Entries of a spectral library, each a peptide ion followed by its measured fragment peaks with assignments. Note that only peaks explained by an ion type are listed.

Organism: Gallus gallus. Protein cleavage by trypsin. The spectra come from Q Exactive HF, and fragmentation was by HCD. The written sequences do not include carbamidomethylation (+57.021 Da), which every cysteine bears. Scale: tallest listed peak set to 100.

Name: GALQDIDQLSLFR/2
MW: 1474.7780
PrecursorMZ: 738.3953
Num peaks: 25
120.0808 71 imm F
129.0660 10 b2
157.1334 14 int(AL-CO)
158.0925 7 y1-NH3
173.1287 15 int(LS-CO)
175.1190 53 y1
183.1132 11 int(LS-H2O)
185.1289 10 int(AL)
201.1234 27 int(LS)
229.1169 13 int(DI)
242.1503 60 b3
244.0930 27 int(QD)
322.1874 16 y2
357.1774 35 int(LQD)
435.2748 11 y3
485.2351 9 b5
522.3053 39 y4
635.3904 22 y5
763.4471 40 y6
878.4742 85 y7
991.5568 48 y8
1106.5839 100 y9
1216.6354 7 y10-H2O
1217.6178 25 y10-NH3
1234.6434 32 y10
Estimated probability: 99%

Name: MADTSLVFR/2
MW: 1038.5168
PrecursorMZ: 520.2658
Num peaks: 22
120.0807 49 imm F
158.0921 5 y1-NH3
173.1285 6 int(SL-CO)
175.0900 100 a2
175.1187 33 y1
183.1130 18 int(SL-H2O)
185.1652 11 int(LV-CO)
201.1234 20 int(SL)
203.0849 31 b2
213.1605 8 int(LV)
217.0817 4 int(DT)
300.1926 6 int(SLV)
305.1612 10 y2-NH3
318.1132 11 b3
322.1891 8 y2
421.2564 7 y3
534.3412 9 y4
621.3726 24 y5
722.4172 29 y6
820.4294 4 y7-NH3
837.4453 44 y7
908.4801 31 y8
Estimated probability: 99%

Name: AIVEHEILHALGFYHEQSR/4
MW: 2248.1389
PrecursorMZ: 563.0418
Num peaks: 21
120.0804 21 imm F
136.0761 12 imm Y
157.1334 100 a2
175.1201 4 y1
185.1284 34 b2
185.1644 6 int(IV-CO)
201.1231 6 int(VE-CO)
209.1032 6 int(HA)
213.1591 4 int(IV)
229.1176 5 int(VE)
249.0998 5 int(EH-H2O)
267.1095 12 int(EH)
366.1774 4 int(VEH)
390.2109 6 y3
519.2502 10 y4
656.3159 13 y5
679.3428 5 b6
819.3684 8 y6
905.4971 4 b8
1023.4742 11 y8
1136.5448 5 y9
Estimated probability: 99%

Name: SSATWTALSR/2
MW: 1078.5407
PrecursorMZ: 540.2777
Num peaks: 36
131.0815 4 int(SA-CO)
145.0971 10 int(AT-CO)
147.0764 31 a2
155.0814 5 int(AT-H2O)
157.0608 38 b2-H2O
158.0923 4 y1-NH3
159.0762 4 int(SA)
159.0915 26 imm W
173.0921 16 int(AT)
175.0714 29 b2
175.1189 22 y1
201.1239 3 int(LS)
228.0980 45 b3-H2O
245.1248 9 y2-NH3
246.1076 9 b3
260.1422 10 int(TW-CO)
262.1514 13 y2
270.1245 5 int(TW-H2O)
288.1349 10 int(TW)
329.1458 13 b4-H2O
347.1567 10 b4
358.2089 4 y3-NH3
373.2109 3 int(TALS)
375.2357 12 y3
446.2731 35 y4
515.2227 5 b5-H2O
529.3135 4 y5-H2O
530.2994 3 y5-NH3
547.3206 100 y5
715.3876 6 y6-H2O
716.3794 5 y6-NH3
733.3993 88 y6
816.4365 6 y7-H2O
834.4479 56 y7
887.4752 7 y8-H2O
905.4850 30 y8
Estimated probability: 99%

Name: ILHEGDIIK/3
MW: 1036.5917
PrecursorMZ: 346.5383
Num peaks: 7
129.1022 56 y1-H2O
130.0862 50 y1-NH3
147.1127 100 y1
187.1434 4 y3 2+
260.1969 6 y2
545.3307 3 y5
674.3720 4 y6
Estimated probability: 99%